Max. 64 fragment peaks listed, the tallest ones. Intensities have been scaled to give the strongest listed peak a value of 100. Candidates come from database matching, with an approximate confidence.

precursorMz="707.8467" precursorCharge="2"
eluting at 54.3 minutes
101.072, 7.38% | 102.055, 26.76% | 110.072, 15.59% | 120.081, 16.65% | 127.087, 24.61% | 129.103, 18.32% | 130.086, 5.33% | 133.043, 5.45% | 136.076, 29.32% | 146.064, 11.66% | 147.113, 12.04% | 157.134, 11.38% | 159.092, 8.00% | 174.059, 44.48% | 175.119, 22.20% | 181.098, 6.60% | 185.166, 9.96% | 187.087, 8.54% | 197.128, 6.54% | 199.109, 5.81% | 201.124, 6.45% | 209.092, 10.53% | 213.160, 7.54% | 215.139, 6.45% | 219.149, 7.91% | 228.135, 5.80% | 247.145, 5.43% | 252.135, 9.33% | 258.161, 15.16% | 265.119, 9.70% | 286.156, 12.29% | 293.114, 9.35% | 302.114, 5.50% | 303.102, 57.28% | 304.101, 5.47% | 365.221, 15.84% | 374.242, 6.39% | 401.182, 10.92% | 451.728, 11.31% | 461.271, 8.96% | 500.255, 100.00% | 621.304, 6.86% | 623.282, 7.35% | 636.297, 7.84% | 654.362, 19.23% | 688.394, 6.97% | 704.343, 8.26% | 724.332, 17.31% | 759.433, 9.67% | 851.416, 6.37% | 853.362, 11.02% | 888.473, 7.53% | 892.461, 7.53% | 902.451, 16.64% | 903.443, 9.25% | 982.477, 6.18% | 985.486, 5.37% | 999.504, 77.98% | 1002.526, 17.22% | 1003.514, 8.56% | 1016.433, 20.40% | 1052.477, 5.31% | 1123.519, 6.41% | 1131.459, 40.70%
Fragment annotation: 175.119 -> y1 +R | 704.343 -> y6 | 902.451 -> y8 +PT | 451.728 -> y8^2+ | 999.504 -> y9 +P | 500.255 -> y9^2+ | 174.059 -> b1 +[+42.0106]-M | 303.102 -> b2 +E | 982.477 -> y9-NH3 | 146.064 -> a1 | 181.098 -> int PT-H2O | 199.109 -> int PT | 102.055 -> imm. E | 110.072 -> imm. H | 136.076 -> imm. Y
Shortlist:
1. [+42.0106]-MEIPPTHYAASR, high
Mods: acetylation on the N-terminus
Theoretical neutral mass: 1413.6711 Da
Cleavages seen: 6 of 11
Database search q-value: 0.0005
Observed mass: 1413.679 Da
Probably co-isolated: VWDYETGDFER (2+), giving 286.156 -> b2 | 401.182 -> b3 | 623.282 -> y5 | 724.332 -> y6 | 1016.433 -> y8 | 1131.459 -> y9

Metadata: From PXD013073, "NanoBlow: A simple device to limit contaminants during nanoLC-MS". Sample organism: Mus musculus. Sample details: material: brain tryptic digest; dose: 100 ng peptide injected. Protease: trypsin. Acquired on Q Exactive with HCD.